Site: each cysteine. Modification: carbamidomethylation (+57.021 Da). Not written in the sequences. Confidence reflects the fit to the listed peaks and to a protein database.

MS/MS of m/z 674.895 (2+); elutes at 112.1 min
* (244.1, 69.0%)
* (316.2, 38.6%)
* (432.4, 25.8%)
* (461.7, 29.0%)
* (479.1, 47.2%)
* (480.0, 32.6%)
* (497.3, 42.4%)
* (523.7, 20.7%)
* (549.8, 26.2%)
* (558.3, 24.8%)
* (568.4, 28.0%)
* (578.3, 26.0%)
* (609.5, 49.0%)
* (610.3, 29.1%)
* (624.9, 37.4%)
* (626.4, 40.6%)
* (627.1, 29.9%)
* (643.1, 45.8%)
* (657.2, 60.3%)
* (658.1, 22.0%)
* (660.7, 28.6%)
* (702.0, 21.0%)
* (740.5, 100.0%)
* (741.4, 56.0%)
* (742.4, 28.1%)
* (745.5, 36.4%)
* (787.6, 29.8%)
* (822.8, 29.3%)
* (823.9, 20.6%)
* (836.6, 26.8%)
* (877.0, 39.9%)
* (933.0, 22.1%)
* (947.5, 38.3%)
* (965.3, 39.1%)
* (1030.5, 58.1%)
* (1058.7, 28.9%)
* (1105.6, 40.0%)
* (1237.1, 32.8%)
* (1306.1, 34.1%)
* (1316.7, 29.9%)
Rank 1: LLSPVVPQISAPQ
Probability correct: 0.60
Other candidates: something else, probability 0.40
Labelled peaks:
ion	m/z
y2	244.1
y6	643.1
y7	740.5
b6	609.5
b9	947.5
b11	1105.6
y7 M+1	741.4

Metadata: Organism of origin: Homo sapiens. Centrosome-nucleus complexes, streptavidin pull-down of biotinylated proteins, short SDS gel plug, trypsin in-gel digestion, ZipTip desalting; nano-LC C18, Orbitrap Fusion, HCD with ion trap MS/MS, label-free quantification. The sample: strain: HEK293 Flp-In T-REx; material: centrosome-nucleus complexes; extract: streptavidin pull-down (BioID). Peptides were generated by digestion with trypsin. Mass spectrometer: Orbitrap Fusion. Fragmentation method: CID. MS2 resolution: low (0.5 m/z tolerance).